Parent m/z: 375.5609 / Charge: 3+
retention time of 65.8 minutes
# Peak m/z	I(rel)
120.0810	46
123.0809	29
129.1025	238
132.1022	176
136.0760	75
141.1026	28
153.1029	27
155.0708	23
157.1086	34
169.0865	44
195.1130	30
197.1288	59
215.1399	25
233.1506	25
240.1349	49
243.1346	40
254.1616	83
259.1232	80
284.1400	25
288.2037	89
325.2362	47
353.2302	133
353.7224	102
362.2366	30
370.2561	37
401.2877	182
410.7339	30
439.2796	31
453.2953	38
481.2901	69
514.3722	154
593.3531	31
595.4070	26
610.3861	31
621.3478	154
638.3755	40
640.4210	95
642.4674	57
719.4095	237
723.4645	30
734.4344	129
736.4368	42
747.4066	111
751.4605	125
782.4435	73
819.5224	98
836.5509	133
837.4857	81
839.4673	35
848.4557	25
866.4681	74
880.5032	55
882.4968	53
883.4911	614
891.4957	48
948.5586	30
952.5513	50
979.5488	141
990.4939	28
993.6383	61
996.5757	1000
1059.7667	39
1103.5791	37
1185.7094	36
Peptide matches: {"KPARRPWTL": "secure"}
Mods: none
Chemical formula: C52H85N17O11
Monoisotopic mass: 1123.6614 Da
Mass error: -0.5 ppm
Matched intensity: 25%
Protein match: 1-acyl-sn-glycerol-3-phosphate acyltransferase gamma (AGPAT3, Q9NRZ7)
Taxon: Homo sapiens
Measured neutral mass: 1123.661 Da
Explained peaks: 132.1022 [y1] | 215.1399 [y2-H2O] | 233.1506 [y2] | 453.2953 [b4] | 882.4968 [y7-NH3] | 979.5488 [y8-NH3] | 996.5757 [y8]
Likely interfering peptide: RPVQKLIRL/3 at m/z 374.92, with 254.1616 [b2] | 288.2037 [y2] | 353.2302 [b3] | 401.2877 [y3] | 481.2901 [b4] | 514.3722 [y4] | 642.4674 [y5]

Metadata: The biological source of the sample is Homo sapiens. Protease: none. Instrument of acquisition: orbitrap.